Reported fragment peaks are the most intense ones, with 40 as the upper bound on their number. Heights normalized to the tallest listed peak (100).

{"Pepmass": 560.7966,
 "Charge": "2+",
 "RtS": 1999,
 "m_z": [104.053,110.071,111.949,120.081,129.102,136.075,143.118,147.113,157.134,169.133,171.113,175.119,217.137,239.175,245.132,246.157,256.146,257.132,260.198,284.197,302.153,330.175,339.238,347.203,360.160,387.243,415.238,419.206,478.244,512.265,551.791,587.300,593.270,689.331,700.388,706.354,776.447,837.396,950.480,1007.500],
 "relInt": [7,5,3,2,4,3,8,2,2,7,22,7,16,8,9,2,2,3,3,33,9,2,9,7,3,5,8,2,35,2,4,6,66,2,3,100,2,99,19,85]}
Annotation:
y1	175.119
y2	246.157
y3	347.203
y4	478.244
y5	593.270
y6	706.354
y7	837.396
y7++	419.206
y8	950.480
y9	1007.500
b2	171.113
b3	284.197
b4	415.238
y3-NH3	330.175
y6-NH3	689.331
a2	143.118
a4	387.243
parent-H2O++	551.791
internal-LM-CO	217.137
internal-LM	245.132
internal-GLM	302.153
internal-MLD	360.160
immonium M	104.053
Best hit: IGLMLDMTAR
Reliability: almost certain
Modified residues: none | Elemental formula: C47H85N13O14S2 | Monoisotopic mass: 1119.5780 Da | Explained intensity: 89% | Backbone bonds with an ion: 9 of 9 | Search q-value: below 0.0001 | Protein: DNA-directed RNA polymerase subunit beta' (rpoC, B2UQY1) | Organism: Akkermansia muciniphila | Observed mass: 1119.579 Da | Order not shown by the fragments: none

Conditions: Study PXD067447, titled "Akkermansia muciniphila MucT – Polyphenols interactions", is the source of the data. The sample is from Akkermansia muciniphila ATCC BAA-835. Conditions of this sample: strain: MucT (ATCC BAA-835); material: cells; medium: basal medium; treatment: vehicle control; time: 21 h. Enzyme: trypsin. The instrument in this experiment was Orbitrap Exploris 480; ions were fragmented by HCD.